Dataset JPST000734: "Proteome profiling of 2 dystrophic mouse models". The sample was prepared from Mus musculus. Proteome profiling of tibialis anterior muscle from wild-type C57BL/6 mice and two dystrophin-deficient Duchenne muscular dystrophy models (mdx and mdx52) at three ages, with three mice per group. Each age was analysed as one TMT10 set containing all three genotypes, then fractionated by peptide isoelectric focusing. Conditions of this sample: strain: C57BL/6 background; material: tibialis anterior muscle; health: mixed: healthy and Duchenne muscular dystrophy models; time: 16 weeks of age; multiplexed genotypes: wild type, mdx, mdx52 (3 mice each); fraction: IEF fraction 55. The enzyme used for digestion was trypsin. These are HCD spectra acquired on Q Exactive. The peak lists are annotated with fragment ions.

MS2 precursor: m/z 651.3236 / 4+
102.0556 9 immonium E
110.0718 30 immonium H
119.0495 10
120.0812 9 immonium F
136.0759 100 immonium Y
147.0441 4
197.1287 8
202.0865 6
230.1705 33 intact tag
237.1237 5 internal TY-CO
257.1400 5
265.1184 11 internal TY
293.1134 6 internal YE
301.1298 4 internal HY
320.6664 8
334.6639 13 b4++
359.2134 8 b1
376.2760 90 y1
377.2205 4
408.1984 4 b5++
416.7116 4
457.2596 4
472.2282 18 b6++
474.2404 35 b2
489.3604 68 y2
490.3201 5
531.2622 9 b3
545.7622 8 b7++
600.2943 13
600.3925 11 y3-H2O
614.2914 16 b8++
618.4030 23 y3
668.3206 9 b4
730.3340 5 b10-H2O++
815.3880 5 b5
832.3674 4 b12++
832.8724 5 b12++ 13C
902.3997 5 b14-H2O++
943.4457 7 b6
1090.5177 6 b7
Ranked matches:
- (+229.16)-EN(+0.98)GHFQFHYSADGTYELK(+229.16) - 99%
Mods: a TMT 6/10/11-plex tag on the N-terminus, deamidation on N2 and a TMT 6/10/11-plex tag on K18
Chemical formula: C113[13C]8H170N26[15N]2O36
Theoretical neutral mass: 2601.2542 Da
Precursor error: +4.3 ppm
Matched intensity: 89%
Source protein: Titin (Ttn, A2ASS6)
Protein's organism: Mus musculus
Measured neutral mass: 2601.265 Da
Order not shown by the fragments: Y9-D12, G13-Y15